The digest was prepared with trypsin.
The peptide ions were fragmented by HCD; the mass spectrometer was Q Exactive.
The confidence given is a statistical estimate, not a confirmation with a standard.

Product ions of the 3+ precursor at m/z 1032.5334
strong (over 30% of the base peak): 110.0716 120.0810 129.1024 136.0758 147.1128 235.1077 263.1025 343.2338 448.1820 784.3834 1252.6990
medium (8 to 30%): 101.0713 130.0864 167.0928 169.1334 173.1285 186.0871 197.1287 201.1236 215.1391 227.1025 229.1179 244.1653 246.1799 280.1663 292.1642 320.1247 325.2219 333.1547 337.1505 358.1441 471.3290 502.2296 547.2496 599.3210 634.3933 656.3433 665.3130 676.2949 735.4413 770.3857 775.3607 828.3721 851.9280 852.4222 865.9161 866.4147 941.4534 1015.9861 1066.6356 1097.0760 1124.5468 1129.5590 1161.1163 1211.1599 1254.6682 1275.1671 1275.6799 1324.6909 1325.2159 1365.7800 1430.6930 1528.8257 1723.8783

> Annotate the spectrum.
y1 = 147.11, y2 = 246.18, y3 = 343.23, y4 = 471.33, y5 = 634.39, y6 = 735.44, y9 = 1066.64, y11 = 1252.70, y12 = 1365.78, y13 = 1528.83, y19++ = 1097.08, y20++ = 1161.12, y22++ = 1275.17, b2 = 263.10, b3 = 320.12, b4 = 448.18, b5 = 547.25, b6 = 676.29, b7 = 775.36, b10 = 1129.56, b13 = 1430.69, b14++ = 784.38, b15++ = 865.92, b20++ = 1124.55, y1-H2O = 129.10, y1-NH3 = 130.09, y3-H2O = 325.22, a2 = 235.11, internal PV-CO = 169.13, internal GQ = 186.09, internal PV = 197.13, internal VE-CO = 201.12, internal LT = 215.14, internal PE = 227.10, internal VE = 229.12, internal YK = 292.16, internal FGQ = 333.15, internal PEM = 358.14, imm(Q) = 101.07, imm(H) = 110.07, imm(F) = 120.08, imm(Y) = 136.08, b15++ 13C = 866.41, y22++ 13C = 1275.68

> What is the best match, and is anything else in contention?
1) DFGQVEVKPEMIGHYLGEFALTYKPVK (0.99)

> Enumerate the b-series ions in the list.
b2, b3, b4, b5, b6, b7, b10, b13, b14, b15 and b20.

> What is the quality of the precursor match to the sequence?
With a calculated m/z of 1032.5352, the error comes to -1.7 ppm.

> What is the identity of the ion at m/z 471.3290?
The peak at m/z 471.3290 is the ion y4, which here means the last 4 residues (KPVK), charge 1+.